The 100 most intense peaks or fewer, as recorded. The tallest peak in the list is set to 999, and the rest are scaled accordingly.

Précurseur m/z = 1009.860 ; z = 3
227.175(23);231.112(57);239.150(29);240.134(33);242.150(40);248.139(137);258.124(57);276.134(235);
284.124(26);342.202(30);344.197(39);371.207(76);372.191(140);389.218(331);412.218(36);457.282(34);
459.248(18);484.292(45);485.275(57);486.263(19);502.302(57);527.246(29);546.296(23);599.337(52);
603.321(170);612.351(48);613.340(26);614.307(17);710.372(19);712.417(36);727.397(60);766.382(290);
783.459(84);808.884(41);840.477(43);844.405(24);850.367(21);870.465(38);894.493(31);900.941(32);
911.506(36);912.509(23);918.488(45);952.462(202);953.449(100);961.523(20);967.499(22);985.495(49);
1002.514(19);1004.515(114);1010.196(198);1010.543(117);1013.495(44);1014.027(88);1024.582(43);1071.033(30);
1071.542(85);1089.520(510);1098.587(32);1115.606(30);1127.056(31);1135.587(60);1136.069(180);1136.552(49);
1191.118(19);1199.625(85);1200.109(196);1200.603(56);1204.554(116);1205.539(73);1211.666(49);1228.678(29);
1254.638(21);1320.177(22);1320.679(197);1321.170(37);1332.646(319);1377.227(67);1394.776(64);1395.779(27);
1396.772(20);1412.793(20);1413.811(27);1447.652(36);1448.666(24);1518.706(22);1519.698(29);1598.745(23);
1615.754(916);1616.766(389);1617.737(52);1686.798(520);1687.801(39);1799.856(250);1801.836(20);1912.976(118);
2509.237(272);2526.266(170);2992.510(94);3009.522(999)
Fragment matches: 1615.75 [y14] | 1686.80 [y15] | 1089.52 [y9] | 1616.77 [y14 M+1] | 389.22 [b3] | 1332.65 [y11] | 766.38 [y7] | 2509.24 [y22-NH3] | 1799.86 [y16] | 276.13 [b2] | 952.46 [y8] | 2526.27 [y22] | 603.32 [y6] | 372.19 [b3-NH3] | 248.14 [a2] | 1912.98 [y17] | 1204.55 [y10] | 1004.52 [y18-H2O++] | 1199.63 [y21++] | 371.21 [b3-H2O] | 1394.78 [b12-H2O] | 258.12 [b2-H2O] | 502.30 [b4] | 485.28 [b4-NH3] | 985.50 [b8-NH3] | 1211.67 [b10-NH3] | 612.35 [b5-H2O] | 484.29 [b4-H2O] | 242.15 [internal IQ] | 1687.80 [y15 M+1] | 870.47 [b7-NH3] | 1447.65 [y12] | 412.22 [internal PADK] | 240.13 [internal APA] | 1098.59 [b9-NH3] | 1127.06 [y20-NH3++] | 1115.61 [b9] | 1071.03 [y19++] | 342.20 [internal DLL] | 1228.68 [b10] | 1519.70 [y13 M+1] | 527.25 [internal PADKD] | 1395.78 [b12-H2O M+1] | 613.34 [b5-NH3] | 284.12 [internal PAD] | 1448.67 [y12 M+1] | 546.30 [y5] | 1598.75 [y14-NH3] | 227.18 [internal II] | 1320.18 [y23++] | 1518.71 [y13] | 1254.64 [y22-H2O++] | 961.52 [b17-NH3++] | 1396.77 [b12-H2O M+2] | 1412.79 [b12] | 1002.51 [b8] | 1191.12 [y21-NH3++]
Likeliest peptide: QFIIQKEDLLLAPADKDHWYGGVQSR, 98%
Matched intensity: 65% | Cleavages seen: 19 of 25 | Protein: Peptidase A1 domain-containing protein (SMACR_07843, A0A8S8ZLD4) | Protein's organism: Sordaria macrospora | Neutral mass: 3026.558 Da

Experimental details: Biological source: Sordaria macrospora. Mycelium ground in liquid nitrogen, buffer extraction, ethanol precipitation, trypsin or GluC digestion; fractionated peptides on Ultimate 3000 nanoLC with Q Exactive HF, or unfractionated on Orbitrap Fusion Lumos for label-free quantification and PRM; PEAKS searches. Cleavage enzyme: trypsin.